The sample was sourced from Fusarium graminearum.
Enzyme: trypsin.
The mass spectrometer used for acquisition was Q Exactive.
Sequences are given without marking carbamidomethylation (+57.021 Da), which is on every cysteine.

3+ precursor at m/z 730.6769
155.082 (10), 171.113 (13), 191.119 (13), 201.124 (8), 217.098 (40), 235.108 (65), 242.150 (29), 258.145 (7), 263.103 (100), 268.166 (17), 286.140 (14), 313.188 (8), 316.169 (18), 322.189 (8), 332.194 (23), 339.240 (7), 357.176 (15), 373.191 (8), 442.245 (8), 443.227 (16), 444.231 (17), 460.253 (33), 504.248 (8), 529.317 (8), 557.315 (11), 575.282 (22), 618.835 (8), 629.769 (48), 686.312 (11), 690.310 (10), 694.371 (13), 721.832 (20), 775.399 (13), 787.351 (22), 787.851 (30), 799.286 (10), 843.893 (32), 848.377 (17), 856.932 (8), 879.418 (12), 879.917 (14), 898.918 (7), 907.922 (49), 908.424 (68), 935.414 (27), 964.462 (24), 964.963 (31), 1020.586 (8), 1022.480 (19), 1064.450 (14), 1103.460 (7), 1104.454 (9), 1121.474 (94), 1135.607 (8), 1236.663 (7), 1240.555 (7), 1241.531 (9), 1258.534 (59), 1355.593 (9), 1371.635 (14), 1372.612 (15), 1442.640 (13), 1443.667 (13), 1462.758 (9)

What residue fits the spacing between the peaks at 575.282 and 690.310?
The observed gap, 115.028, agrees with the residue mass of aspartate (D), 115.027.

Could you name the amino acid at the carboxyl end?
That is lysine (K).

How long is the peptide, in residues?
Number of residues: 21.

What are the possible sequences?
FDLGALMALHGESGTDDQGQK (prob. 0.99)

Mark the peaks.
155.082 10 ?
171.113 13 int. LG
191.119 13 ?
201.124 8 ?
217.098 40 ?
235.108 65 a2
242.150 29 int. LGA
258.145 7 y2-NH3
263.103 100 b2
268.166 17 ?
286.140 14 int. DLG
313.188 8 ?
316.169 18 int. ALM
322.189 8 ?
332.194 23 y3
339.240 7 ?
357.176 15 int. DLGA
373.191 8 int. GALM
442.245 8 y4-H2O
443.227 16 y4-NH3
444.231 17 ?
460.253 33 y4
504.248 8 b5
529.317 8 ?
557.315 11 ?
575.282 22 y5
618.835 8 ?
629.769 48 y12++
686.312 11 y13++
690.310 10 y6
694.371 13 ?
721.832 20 y14++
775.399 13 ?
787.351 22 y15++
787.851 30 y15++ iso1
799.286 10 ?
843.893 32 y16++
848.377 17 y8
856.932 8 ?
879.418 12 y17++
879.917 14 y17++ iso1
898.918 7 y18-H2O++
907.922 49 y18++
908.424 68 y18++ iso1
935.414 27 y9
964.462 24 y19++
964.963 31 y19++ iso1
1020.586 8 ?
1022.480 19 ?
1064.450 14 y10
1103.460 7 y11-H2O
1104.454 9 y11-NH3
1121.474 94 y11
1135.607 8 ?
1236.663 7 ?
1240.555 7 ?
1241.531 9 ?
1258.534 59 y12
1355.593 9 ?
1371.635 14 ?
1372.612 15 ?
1442.640 13 ?
1443.667 13 ?
1462.758 9 ?
Apparently also in the isolation window: GPLVIYSPETDGKELVTAFR [z=3] - b2 155.082, b3 268.166, y2 322.189, y9 1020.586, y10 1135.607, y11 1236.663, y13 1462.758